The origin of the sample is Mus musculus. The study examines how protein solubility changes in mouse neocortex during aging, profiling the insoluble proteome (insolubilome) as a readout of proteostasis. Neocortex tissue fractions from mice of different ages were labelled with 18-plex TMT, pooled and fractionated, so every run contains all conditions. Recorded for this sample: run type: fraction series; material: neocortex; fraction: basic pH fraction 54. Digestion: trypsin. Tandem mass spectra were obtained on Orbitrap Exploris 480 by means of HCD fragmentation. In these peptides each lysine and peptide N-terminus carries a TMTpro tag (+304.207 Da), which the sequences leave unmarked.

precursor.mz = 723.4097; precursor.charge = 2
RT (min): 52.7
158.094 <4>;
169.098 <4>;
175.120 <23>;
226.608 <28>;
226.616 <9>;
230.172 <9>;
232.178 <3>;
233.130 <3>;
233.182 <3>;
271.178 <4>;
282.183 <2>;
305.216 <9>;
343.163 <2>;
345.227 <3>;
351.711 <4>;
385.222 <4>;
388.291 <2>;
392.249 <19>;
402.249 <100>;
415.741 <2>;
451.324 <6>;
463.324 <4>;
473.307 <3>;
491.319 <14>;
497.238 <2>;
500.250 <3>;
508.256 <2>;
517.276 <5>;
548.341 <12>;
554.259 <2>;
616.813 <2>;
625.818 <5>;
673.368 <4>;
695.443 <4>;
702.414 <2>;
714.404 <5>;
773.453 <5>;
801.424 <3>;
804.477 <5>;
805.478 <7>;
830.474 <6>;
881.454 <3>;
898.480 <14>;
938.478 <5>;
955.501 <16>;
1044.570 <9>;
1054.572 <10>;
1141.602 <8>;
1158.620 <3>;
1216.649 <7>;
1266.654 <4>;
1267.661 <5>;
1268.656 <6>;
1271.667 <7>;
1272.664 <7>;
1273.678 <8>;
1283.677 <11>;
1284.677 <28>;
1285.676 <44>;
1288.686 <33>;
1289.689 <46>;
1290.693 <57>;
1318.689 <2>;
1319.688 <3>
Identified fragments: 402.249 (y4); 175.120 (y1); 392.249 (b1); 955.501 (y11); 491.319 (b2); 898.480 (y10); 548.341 (b3); 1054.572 (y12); 1044.570 (b9); 305.216 (intact tag); 830.474 (b7); 938.478 (y11-NH3); 714.404 (parent-H2O 2+); 517.276 (y5); 773.453 (b6); 463.324 (a2); 158.094 (y1-NH3); 673.368 (y7); 271.178 (y2-NH3); 385.222 (y4-NH3); 500.250 (y5-NH3); 881.454 (y10-NH3); 345.227 (y3); 473.307 (b2-H2O); 1158.620 (b11); 801.424 (y9); 702.414 (b5); 343.163 (int AGVD); 497.238 (int PGAGVD)
Possible peptides:
#1 SVGPGAGVDGGLR: 0.99
Monoisotopic mass: 1444.7959 Da; Cleavages seen: 12 of 12